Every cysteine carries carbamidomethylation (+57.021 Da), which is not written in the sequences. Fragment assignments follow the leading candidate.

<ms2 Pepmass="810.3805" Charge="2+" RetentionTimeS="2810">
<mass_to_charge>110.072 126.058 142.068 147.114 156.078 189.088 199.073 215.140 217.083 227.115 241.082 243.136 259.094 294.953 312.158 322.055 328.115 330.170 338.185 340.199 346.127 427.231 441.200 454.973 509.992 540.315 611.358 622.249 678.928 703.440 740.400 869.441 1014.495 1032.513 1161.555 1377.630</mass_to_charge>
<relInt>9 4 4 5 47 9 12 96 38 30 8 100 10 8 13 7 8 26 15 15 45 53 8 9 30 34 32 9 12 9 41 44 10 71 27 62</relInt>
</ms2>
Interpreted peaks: y1 156.078, y2 227.115, y3 340.199, y4 427.231, y5 540.315, y6 611.358, y7 740.400, y8 869.441, y9 1032.513, y10 1161.555, y12 1377.630, b2 243.136, b3 330.170, y9-H2O 1014.495, b3-H2O 312.158, b4-H2O 441.200, a2 215.140, internal-ES-CO 189.088, internal-ES-H2O 199.073, internal-ES 217.083, internal-EE-H2O 241.082, internal-EE 259.094, internal-ESE-H2O 328.115, internal-ESE 346.127, imm. H 110.072
Sequence: IESEEYEEALSLAH
Match probability: 99%
Modified residues: none | Mass error: +6.3 ppm | Share of listed intensity explained: 88% | Protein: NBAS subunit of NRZ tethering complex (NBAS, A2RRP1) | Organism: Homo sapiens | Residues the ladder does not order: I1-E2

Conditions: Species sampled: Homo sapiens. Peptide fragmentation: HCD.